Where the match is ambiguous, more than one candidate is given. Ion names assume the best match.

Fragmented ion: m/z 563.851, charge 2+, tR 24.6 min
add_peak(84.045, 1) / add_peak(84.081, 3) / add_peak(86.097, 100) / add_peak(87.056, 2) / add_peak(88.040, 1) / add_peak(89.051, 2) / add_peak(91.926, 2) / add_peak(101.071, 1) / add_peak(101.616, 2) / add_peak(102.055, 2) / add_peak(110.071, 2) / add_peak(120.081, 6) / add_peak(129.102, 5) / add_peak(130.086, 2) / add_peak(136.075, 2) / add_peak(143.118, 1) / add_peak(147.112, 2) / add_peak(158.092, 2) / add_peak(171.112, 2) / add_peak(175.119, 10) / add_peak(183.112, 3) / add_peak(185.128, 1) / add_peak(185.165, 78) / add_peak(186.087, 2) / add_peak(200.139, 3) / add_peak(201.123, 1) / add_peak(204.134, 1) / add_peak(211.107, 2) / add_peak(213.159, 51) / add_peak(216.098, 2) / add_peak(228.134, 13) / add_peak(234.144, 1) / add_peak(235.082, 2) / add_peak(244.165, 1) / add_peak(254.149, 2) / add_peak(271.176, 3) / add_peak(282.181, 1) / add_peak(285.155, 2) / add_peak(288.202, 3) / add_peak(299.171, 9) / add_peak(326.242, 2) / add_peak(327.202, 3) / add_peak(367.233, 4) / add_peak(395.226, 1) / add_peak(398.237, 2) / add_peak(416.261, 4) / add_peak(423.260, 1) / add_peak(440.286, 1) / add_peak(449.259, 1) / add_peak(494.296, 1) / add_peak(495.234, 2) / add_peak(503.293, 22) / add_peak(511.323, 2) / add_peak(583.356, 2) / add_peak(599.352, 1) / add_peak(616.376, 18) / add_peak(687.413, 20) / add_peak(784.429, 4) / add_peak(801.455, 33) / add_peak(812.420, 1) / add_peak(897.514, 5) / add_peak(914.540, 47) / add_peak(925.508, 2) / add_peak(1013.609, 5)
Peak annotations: imm(Q-NH3) = 84.045, imm(L/I) = 86.097, imm(N) = 87.056, imm(Q) = 101.071, y1-NH3 = 158.092, y1 = 175.119, internal LS-H2O = 183.112, internal AL = 185.128, a2 = 185.165, internal NA = 186.087, internal LN-CO = 200.139, internal LS = 201.123, b2 = 213.159, internal SQ = 216.098, internal LN = 228.134, y2-NH3 = 271.176, y2 = 288.202, internal LNA = 299.171, b3 = 326.242, internal VLN = 327.202, internal VLNA = 398.237, y3 = 416.261, b4-NH3 = 423.260, b4 = 440.286, y8-NH3(2+) = 449.259, b5-NH3 = 494.296, y4 = 503.293, b5 = 511.323, y5-NH3 = 599.352, y5 = 616.376, y6 = 687.413, y7-NH3 = 784.429, y7 = 801.455, y8-NH3 = 897.514, y8 = 914.540, y9 = 1013.609
Best match: IVLNALSQIR
Confidence: 99%
Close rivals: none close
Mods: none
Molecular formula: C50H91N15O14
Share of listed intensity explained: 89%
Backbone bonds with an ion: 9 of 9
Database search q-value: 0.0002
Source protein: Protein translocase subunit SecD (secD, A3DDV9)
Protein positions: 419-428
Species: Acetivibrio thermocellus
Precursor neutral mass: 1125.687 Da
Order not shown by the fragments: none

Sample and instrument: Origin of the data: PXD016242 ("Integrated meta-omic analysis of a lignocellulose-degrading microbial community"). The sample: organism: SEM1b microbial consortium (Ruminiclostridium thermocellum, Coprothermobacter proteolyticus, Methanothermobacter thermautotrophicus and others); material: cells from culture; medium: spruce cellulose medium; time: 18 h. Enzyme: trypsin. Precursors were fragmented using HCD; instrument: Q Exactive.